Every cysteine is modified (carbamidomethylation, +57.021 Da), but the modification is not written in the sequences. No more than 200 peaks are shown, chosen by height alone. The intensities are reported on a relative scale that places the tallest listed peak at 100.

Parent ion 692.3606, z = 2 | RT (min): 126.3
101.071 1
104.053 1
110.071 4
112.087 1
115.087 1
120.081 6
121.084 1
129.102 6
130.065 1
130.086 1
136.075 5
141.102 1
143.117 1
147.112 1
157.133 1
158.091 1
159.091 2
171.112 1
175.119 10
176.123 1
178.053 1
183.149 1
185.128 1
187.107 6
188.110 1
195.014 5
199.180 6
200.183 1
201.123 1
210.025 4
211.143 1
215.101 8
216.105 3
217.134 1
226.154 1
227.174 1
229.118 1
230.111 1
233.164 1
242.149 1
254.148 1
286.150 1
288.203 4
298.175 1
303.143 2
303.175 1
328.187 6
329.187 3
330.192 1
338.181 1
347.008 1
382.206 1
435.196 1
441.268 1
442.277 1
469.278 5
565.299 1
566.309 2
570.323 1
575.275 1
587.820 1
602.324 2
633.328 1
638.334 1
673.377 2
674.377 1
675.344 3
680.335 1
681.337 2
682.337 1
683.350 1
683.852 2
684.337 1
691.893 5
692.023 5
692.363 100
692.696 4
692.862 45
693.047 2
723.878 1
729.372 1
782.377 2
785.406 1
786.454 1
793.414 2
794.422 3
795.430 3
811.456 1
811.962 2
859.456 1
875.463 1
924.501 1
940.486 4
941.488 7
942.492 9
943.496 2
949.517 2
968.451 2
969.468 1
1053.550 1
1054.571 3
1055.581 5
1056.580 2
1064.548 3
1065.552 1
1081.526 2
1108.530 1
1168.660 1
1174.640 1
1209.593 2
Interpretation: YRDYIAWLQR (confidence 0.99)
Chemical formula: C65H94N18O16
Calculated monoisotopic mass: 1382.7095 Da
Precursor mass error: -2.1 ppm
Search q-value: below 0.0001
Protein: PvdL (pvdL, Q9I157)
Position in protein: 3421-3430
Taxon: Pseudomonas aeruginosa
Order not shown by the fragments: Y1-R2
Assignments:
101.071: Imm-Q
112.087: Imm-R-NH3
136.075: Imm-Y
158.091: y1-NH3+
159.091: Imm-W
175.119: y1+
176.123: y1+ iso1
286.150: y2-NH3+
303.143: b2-NH3+
303.175: y2+
435.196: b3+
673.377: y5+
674.377: y5+ iso1
683.350: precursor-H2O++
683.852: precursor-NH3++
782.377: b6+
786.454: y6+
949.517: y7+
968.451: b7+
1064.548: y8+
1065.552: y8+ iso1
1081.526: b8+
1209.593: b9+

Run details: Sample from Pseudomonas aeruginosa PAO1. Recorded for this sample: strain: PAO1; material: cell lysate; medium: iron-starvation medium. The digesting enzyme was trypsin. The spectra were recorded on Q Exactive.